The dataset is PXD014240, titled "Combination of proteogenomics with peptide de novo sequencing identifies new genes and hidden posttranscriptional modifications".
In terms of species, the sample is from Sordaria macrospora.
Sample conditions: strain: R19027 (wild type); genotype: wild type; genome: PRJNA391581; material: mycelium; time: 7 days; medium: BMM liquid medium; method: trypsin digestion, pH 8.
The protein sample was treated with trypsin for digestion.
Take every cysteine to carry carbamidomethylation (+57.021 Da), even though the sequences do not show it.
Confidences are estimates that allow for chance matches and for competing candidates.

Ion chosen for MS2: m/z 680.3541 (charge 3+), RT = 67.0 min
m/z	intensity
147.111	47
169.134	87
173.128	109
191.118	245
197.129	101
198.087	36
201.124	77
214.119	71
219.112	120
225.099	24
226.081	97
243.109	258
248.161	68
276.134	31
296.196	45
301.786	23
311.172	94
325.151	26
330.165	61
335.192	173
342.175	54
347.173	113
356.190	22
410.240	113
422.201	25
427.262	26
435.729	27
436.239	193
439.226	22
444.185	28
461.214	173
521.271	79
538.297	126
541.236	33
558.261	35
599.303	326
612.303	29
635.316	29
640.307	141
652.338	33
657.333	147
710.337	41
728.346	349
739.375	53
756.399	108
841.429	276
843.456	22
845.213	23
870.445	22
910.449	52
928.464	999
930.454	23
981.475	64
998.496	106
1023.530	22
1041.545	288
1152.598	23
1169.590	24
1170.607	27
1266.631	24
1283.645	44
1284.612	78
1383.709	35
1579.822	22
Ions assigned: 147.111: y1, 248.161: y2, 335.192: y3, 436.239: y4, 599.303: y5, 728.346: y6, 841.429: y7, 928.464: y8, 1041.545: y9, 521.271: y9^2, 1283.645: y11, 219.112: b2, 347.173: b3, 461.214: b4, 558.261: b5, 657.333: b6, 756.399: b7, 870.445: b8, 998.496: b9, 710.337: y6-H2O, 910.449: y8-H2O, 1023.530: y9-H2O, 1266.631: y11-NH3, 444.185: b4-NH3, 541.236: b5-NH3, 640.307: b6-NH3, 739.375: b7-NH3, 981.475: b9-NH3, 191.118: a2, 169.134: int(PV-CO), 173.128: int(LS-CO), 197.129: int(PV), 201.124: int(LS), 214.119: int(VN), 243.109: int(QN), 276.134: int(FQ), 296.196: int(PVV), 311.172: int(NPV), 330.165: int(SLE), 342.175: int(VNQ), 356.190: int(NQL), 410.240: int(NPVV), 439.226: int(QNPV), 538.297: int(PVVNQ)
Best hit: AFQNPVVNQLSLEYTSTK (99%)
Chemical formula: C91H143N23O30; Mass error: +1.6 ppm; Share of listed intensity explained: 90%; Cleavages seen: 16 of 17; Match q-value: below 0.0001; Organism: Sordaria macrospora; Order not shown by the fragments: A1-F2